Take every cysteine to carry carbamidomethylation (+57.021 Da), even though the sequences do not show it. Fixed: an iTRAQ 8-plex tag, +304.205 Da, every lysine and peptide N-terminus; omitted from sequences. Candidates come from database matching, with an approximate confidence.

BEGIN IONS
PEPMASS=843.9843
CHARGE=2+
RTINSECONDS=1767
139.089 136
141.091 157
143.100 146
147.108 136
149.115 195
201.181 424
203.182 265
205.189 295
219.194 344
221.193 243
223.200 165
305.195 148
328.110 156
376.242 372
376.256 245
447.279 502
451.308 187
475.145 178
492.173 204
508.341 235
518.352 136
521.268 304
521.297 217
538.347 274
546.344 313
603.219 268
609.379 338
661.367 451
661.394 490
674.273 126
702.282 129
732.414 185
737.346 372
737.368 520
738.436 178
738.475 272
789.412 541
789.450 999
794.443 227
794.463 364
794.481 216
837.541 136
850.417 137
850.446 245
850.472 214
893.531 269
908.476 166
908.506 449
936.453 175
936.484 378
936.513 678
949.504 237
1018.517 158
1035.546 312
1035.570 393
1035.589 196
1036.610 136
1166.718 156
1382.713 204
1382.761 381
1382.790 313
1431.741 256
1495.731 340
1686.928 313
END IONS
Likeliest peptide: TDTDLVSLSK [90%]
Modified residues: only the fixed ones; Chemical formula: C59[13C]14H127N17[15N]2O25; Error: -7.1 ppm; Share of listed intensity explained: 12%; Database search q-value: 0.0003; Neutral mass: 1685.954 Da; Order not fixed by the main ion series: T1-D2, T3-D4, S7-L8, S9-K10
Peak assignments: [(521.297, "b2"), (538.347, "y2"), (737.368, "b4"), (738.475, "y4"), (837.541, "y5"), (850.446, "b5"), (949.504, "b6"), (1018.517, "b7-H2O"), (1166.718, "y8")]

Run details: Organism: Felis catus. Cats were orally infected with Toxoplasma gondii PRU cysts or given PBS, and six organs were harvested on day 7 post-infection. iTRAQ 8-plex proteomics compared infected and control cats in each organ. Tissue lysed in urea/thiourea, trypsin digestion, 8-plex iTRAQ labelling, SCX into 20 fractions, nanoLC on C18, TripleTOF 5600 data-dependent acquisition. Conditions of this sample: time: 7 days post-infection. Digestion protease: trypsin. Instrument of acquisition: TripleTOF 5600.